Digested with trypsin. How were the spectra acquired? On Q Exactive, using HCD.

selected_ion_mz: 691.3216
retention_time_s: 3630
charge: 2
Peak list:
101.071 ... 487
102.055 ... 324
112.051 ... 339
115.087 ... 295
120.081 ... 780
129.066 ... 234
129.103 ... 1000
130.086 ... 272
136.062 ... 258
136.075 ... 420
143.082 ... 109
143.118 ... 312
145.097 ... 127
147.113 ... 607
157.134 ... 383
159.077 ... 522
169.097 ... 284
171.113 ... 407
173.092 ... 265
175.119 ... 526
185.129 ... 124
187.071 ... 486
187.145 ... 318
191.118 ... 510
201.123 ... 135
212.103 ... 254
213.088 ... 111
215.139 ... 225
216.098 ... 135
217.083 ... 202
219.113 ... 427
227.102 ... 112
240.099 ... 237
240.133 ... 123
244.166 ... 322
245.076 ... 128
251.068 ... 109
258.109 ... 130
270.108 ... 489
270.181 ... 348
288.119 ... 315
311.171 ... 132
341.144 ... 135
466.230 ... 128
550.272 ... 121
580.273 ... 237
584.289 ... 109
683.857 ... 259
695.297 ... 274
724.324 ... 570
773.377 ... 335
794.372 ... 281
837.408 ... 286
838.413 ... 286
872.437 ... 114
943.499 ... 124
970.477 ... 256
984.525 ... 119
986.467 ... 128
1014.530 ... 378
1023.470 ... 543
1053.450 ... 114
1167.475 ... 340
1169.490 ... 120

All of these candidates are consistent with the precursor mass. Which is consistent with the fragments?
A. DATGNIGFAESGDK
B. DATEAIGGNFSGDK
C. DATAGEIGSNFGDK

C
Tally of matched b and y ions: 3 for A, 4 for B and 8 for C.

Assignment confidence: 90%
Fragment matches: {"y1-18": 129.103, "F immonium": 120.081, "y1": 147.113, "y7": 724.324, "y10": 1023.470, "a2": 159.077, "b3-18": 270.108, "b2": 187.071, "E immonium": 102.055, "b3": 288.119, "y8 M+1": 838.413, "y8": 837.408, "y1-17": 130.086, "AGE-18 internal": 240.099, "y5": 580.273, "b4-18": 341.144, "AGE internal": 258.109, "y4": 466.230}